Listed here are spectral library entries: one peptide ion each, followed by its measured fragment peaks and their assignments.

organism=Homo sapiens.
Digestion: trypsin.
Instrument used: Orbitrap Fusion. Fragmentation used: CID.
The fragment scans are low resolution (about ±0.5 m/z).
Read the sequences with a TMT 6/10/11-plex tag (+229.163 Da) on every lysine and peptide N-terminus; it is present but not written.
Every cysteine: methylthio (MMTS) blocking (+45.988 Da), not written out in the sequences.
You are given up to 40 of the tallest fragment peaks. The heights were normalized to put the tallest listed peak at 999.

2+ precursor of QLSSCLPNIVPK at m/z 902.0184
  358.17 | 87 "b1+"
  376.39 | 185 "y1+"
  471.44 | 39 "b2+"
  472.51 | 80
  473.33 | 999 "y2+"
  474.22 | 117 "y2+ isotope"
  558.47 | 53 "b3+"
  572.35 | 191 "y3+"
  645.37 | 82 "b4+"
  684.62 | 48
  685.44 | 45
  766.10 | 52
  794.32 | 284 "b5+"
  795.43 | 40 "b5+ isotope"
  824.78 | 44
  827.65 | 54
  865.73 | 35
  870.15 | 90
  878.60 | 89 "y6-H2O+"
  879.60 | 87
  880.70 | 89
  881.70 | 106
  883.80 | 51
  885.58 | 41
  893.37 | 127 "parent-H2O++"
  907.45 | 255 "b6+"
  908.66 | 87
  975.34 | 53
  1197.67 | 37
  1231.76 | 278 "b9+"
  1232.75 | 40 "b9+ isotope"
  1245.73 | 43 "y9+"
  1329.73 | 53
  1330.76 | 872 "b10+"
  1331.85 | 135 "b10+ isotope"
  1332.99 | 62
  1334.06 | 44
  1445.90 | 84 "y11+"
  1647.28 | 41
  1648.00 | 71
Posterior probability: 0.99

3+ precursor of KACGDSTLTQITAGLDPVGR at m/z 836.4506
  428.21 | 922 "y4+"
  429.27 | 245 "y4+ isotope"
  490.40 | 639 "b5++"
  575.52 | 152
  584.72 | 275
  609.97 | 122
  641.27 | 493 "b8++ or b2-NH3+"
  682.74 | 132
  691.39 | 242 "b9++"
  691.99 | 125
  713.35 | 469 "y7+"
  714.45 | 145 "y7+ isotope"
  746.35 | 300 "b10-H2O++"
  747.05 | 152
  755.76 | 999 "b10++"
  784.39 | 175 "y8+"
  785.40 | 158
  796.82 | 167
  804.72 | 223
  810.18 | 201
  812.27 | 939 "b11++"
  815.31 | 260
  824.67 | 124
  828.06 | 248
  853.82 | 280
  857.58 | 121
  862.66 | 173 "b12++"
  863.37 | 167
  885.46 | 609 "y9+"
  886.51 | 307 "y9+ isotope"
  889.51 | 311
  898.09 | 226 "b13++"
  927.25 | 328
  983.21 | 208 "b15++"
  998.60 | 201 "y10+"
  1031.95 | 278
  1040.35 | 296 "b16++"
  1041.16 | 873
  1176.89 | 121
  1228.93 | 194
Posterior probability: 0.99

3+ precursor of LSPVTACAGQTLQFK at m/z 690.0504
  376.28 | 484 "y1+"
  377.15 | 45 "y1+ isotope"
  390.93 | 73
  399.79 | 60
  448.24 | 59
  474.51 | 106 "b7++"
  488.70 | 44
  509.87 | 168 "b8++"
  523.35 | 582 "y2+"
  538.52 | 108 "b9++"
  561.71 | 52
  563.65 | 51
  571.19 | 67
  602.39 | 47 "b10++"
  614.32 | 58
  626.45 | 70 "b4+"
  634.43 | 54 "y3-NH3+"
  643.86 | 593 "b11-H2O++"
  644.94 | 56
  651.41 | 422 "y3+"
  652.90 | 708 "b11++"
  668.62 | 65
  672.00 | 55
  677.39 | 92
  678.55 | 815
  681.18 | 111
  700.50 | 603 "b12-H2O++"
  709.47 | 130 "b12++ or b5-H2O+"
  764.64 | 411 "y4+ or b13-H2O++"
  773.41 | 82 "b13++"
  798.68 | 103 "b6+"
  838.03 | 65 "b14-H2O++"
  847.15 | 999 "b14++"
  865.61 | 85 "y5+"
  931.56 | 56
  947.36 | 51
  957.16 | 56
  1018.66 | 109 "b8+"
  1075.46 | 55 "b9+"
  1203.68 | 59 "b10+"
Posterior probability: 0.99

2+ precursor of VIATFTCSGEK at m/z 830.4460
  301.23 | 86 "a1+"
  329.24 | 187 "b1+"
  330.24 | 57
  376.10 | 96 "y1+"
  377.30 | 37
  442.33 | 213 "b2+"
  443.33 | 48 "b2+ isotope"
  513.28 | 176 "b3+"
  514.33 | 49 "b3+ isotope"
  562.20 | 78 "y3+"
  614.41 | 139 "b4+"
  615.39 | 53 "b4+ isotope"
  649.44 | 51 "y4+"
  743.41 | 35 "b5-H2O+"
  753.49 | 37
  761.84 | 124
  785.23 | 41
  790.69 | 100
  798.91 | 999
  808.71 | 112
  817.19 | 36
  821.88 | 399 "parent-H2O++"
  862.50 | 74 "b6+"
  863.67 | 43 "b6+ isotope"
  899.51 | 185 "y6+"
  900.62 | 109 "y6+ isotope"
  1046.38 | 91 "y7+"
  1047.44 | 144
  1147.55 | 118 "y8+"
  1148.60 | 170
  1218.59 | 142 "y9+"
  1219.60 | 203
  1284.62 | 52 "b10+"
  1285.69 | 73
  1331.72 | 203 "y10+"
  1332.68 | 227
  1431.76 | 49
  1504.83 | 125
  1505.85 | 197
  1506.88 | 58
Posterior probability: 0.99